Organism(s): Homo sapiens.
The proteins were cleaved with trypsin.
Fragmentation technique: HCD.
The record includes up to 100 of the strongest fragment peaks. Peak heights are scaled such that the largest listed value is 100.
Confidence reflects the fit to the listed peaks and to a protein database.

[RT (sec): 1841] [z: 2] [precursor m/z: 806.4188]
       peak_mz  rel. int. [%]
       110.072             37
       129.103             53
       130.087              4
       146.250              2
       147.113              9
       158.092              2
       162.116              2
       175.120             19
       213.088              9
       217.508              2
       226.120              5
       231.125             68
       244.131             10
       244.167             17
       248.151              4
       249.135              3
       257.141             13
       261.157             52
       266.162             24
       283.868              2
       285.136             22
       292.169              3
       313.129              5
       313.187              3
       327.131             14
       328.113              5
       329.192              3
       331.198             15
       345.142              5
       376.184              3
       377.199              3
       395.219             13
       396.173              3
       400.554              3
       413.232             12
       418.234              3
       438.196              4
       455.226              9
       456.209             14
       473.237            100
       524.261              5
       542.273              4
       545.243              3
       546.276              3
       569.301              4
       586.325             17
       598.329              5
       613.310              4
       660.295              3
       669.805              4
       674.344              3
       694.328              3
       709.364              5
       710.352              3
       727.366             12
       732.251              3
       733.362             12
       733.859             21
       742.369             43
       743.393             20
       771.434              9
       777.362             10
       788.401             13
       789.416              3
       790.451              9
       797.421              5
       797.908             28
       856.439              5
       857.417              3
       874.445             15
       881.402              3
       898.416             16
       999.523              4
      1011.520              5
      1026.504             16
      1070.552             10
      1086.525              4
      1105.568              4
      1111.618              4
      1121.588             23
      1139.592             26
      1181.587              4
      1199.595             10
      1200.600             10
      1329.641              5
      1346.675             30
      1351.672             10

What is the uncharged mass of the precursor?
The expression (m/z − 1.00728) × 2 evaluates to 1610.823 Da.

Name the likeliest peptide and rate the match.
#1 KHFEANNGKLPDNK | 0.99

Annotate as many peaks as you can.
110.072 immonium H, 129.103 y1-H2O, 130.087 y1-NH3, 147.113 y1, 213.088 int. PD, 244.131 y2-NH3, 248.151 b2-H2O, 249.135 b2-NH3, 257.141 int. HF-CO, 261.157 y2, 266.162 b2, 285.136 int. HF, 327.131 int. PDN, 376.184 y3, 395.219 b3-H2O, 413.232 b3, 455.226 y4-H2O, 456.209 y4-NH3, 473.237 y4, 524.261 b4-H2O, 542.273 b4, 569.301 y5-NH3, 586.325 y5, 613.310 b5, 727.366 b6, 733.362 b13++, 733.859 y13-NH3++, 742.369 y13++, 771.434 y7, 797.421 precursor-H2O++, 797.908 precursor-NH3++, 881.402 b8-NH3, 898.416 b8, 999.523 y9, 1026.504 b9, 1070.552 y10, 1121.588 b10-H2O, 1139.592 b10, 1181.587 y11-H2O, 1199.595 y11, 1200.600 y11 isotope, 1329.641 y12-NH3, 1346.675 y12, 1351.672 b12